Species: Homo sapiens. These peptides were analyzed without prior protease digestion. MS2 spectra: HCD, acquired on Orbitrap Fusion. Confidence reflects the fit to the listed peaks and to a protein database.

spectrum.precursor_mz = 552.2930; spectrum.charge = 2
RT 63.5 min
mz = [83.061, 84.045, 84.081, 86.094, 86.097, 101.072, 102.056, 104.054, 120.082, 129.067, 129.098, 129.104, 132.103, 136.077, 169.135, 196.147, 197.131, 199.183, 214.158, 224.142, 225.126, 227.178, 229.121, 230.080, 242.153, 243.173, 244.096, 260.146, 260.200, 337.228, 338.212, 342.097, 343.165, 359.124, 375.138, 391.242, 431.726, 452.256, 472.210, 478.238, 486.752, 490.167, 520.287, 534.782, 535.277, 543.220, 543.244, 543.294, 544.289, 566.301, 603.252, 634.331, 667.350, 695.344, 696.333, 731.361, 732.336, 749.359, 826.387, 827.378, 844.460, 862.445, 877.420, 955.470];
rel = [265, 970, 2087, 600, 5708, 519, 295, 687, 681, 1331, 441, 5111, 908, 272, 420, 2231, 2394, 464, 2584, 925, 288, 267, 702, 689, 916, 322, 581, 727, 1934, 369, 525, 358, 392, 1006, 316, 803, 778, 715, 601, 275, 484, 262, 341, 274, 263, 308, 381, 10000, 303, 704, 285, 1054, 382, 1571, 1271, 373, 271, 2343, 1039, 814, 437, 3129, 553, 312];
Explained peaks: y1 = 132.103, y2 = 260.200, y3 = 391.242, y4 = 520.287, y5 = 634.331, y6 = 749.359, y7 = 862.445, y7++ = 431.726, b2 = 242.153, b8++ = 486.752, y2-NH3 = 243.173, y6-NH3 = 732.336, b2-H2O = 224.142, b2-NH3 = 225.126, b3-H2O = 337.228, b3-NH3 = 338.212, b4-H2O = 452.256, b5-H2O = 566.301, b6-H2O = 695.344, b6-NH3 = 696.333, b7-H2O = 826.387, b7-NH3 = 827.378, b8-NH3 = 955.470, b8-NH3++ = 478.238, a1 = 101.072, a2 = 214.158, prec-H2O++ = 543.294, internal IL-CO = 199.183, internal IL = 227.178, internal LD = 229.121, internal DN = 230.080, internal NE = 244.096, internal MK = 260.146, internal LDN = 343.165, internal DNE = 359.124, internal NEM = 375.138, internal LDNE = 472.210, internal DNEM = 490.167, immonium E-H2O = 84.045, immonium K-NH3 = 84.081, immonium L/I = 86.097, immonium E = 102.056, immonium M = 104.054
Peptide candidates:
1. QILDNEMKL (confidence 99%)
Modified residues: none; Monoisotopic mass: 1102.5692 Da; Precursor error: +2.0 ppm; Intensity explained: 74%; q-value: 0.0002; Measured neutral mass: 1102.571 Da